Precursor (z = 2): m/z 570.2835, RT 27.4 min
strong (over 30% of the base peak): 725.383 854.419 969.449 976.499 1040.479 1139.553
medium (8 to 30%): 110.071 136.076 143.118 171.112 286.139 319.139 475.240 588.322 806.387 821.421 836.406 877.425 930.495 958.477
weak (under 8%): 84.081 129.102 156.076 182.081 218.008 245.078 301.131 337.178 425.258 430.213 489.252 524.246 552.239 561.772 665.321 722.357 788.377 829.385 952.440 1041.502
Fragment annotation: y1 (182.08) | y2 (319.14) | y3 (475.24) | y4 (588.32) | y5 (725.38) | y6 (854.42) | y7 (969.45) | y8 (1040.48) | b2 (171.11) | b3 (286.14) | b5 (552.24) | b6 (665.32) | b7 (821.42) | b8 (958.48) | y2-H2O (301.13) | y6-H2O (836.41) | a2 (143.12) | a5 (524.25) | precursor-NH3(2+) (561.77) | precursor (1139.55) | internal-DE (245.08) | imm(H) (110.07) | imm(Y) (136.08)
Candidate sequences:
1. VADEHLRHY (high, 99%)
Calculated mass: 1138.5520 Da
Error: +0.4 ppm
Matched intensity: 81%
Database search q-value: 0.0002
Source protein: Protein tweety homolog 2 (TTYH2, Q9BSA4)
Species: Homo sapiens
Neutral mass: 1138.552 Da
Order not shown by the fragments: none

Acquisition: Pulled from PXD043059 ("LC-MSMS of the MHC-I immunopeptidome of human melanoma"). The material is from Homo sapiens. Sample conditions: extract: MHC class I immunoprecipitated peptides. The samples were not digested with a protease. Data were collected on orbitrap.